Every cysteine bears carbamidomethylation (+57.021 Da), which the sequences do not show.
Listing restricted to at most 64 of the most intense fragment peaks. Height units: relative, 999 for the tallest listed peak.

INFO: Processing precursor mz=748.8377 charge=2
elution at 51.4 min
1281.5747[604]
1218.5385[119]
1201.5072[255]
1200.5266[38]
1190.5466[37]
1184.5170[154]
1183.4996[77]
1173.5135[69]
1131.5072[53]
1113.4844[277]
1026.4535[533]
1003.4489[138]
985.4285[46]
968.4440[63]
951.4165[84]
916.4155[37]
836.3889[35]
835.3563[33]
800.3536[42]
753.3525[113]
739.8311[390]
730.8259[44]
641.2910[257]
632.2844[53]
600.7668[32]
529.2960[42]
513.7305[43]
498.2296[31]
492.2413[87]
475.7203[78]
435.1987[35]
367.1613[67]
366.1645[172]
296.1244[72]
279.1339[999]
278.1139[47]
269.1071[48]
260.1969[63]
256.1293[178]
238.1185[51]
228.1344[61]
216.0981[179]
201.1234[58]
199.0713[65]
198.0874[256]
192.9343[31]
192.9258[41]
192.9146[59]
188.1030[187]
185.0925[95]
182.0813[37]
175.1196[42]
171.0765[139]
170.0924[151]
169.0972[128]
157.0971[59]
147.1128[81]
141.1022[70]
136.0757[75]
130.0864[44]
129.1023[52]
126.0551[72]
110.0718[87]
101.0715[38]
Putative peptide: QSPASPERDYSPY [99%]
Share of listed intensity explained: 77%
Bond coverage: 9 of 12
Residues the ladder does not order: Q1-S2, P6-E7, R8-D9
What each peak is: a1 101.07 | imm Y 136.08 | int PA-CO 141.10 | int SP-CO 157.10 | int PA 169.10 | y1 182.08 | int SP 185.09 | a2 188.10 | b2-H2O 198.09 | b2-NH3 199.07 | b2 216.10 | int SPA-H2O 238.12 | int SPA 256.13 | y2 279.13 | b3-NH3 296.12 | y3 366.16 | b4-NH3 367.16 | int RDY 435.20 | b9-H2O++ 475.72 | int PERD 498.23 | y8++ 513.73 | b11-H2O++ 600.77 | y11-H2O++ 632.28 | y11++ 641.29 | precursor-H2O++ 739.83 | y6 800.35 | b8-NH3 836.39 | b9-NH3 951.42 | b9 968.44 | y8 1026.45 | y9 1113.48 | b10 1131.51 | y10 1184.52 | a11 1190.55 | b11-H2O 1200.53 | b11-NH3 1201.51 | b11 1218.54 | y11 1281.57

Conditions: The sample originates from Homo sapiens. Conditions of this sample: material: saliva; clinical group: healthy; fraction: 5. MS/MS fragmentation: HCD.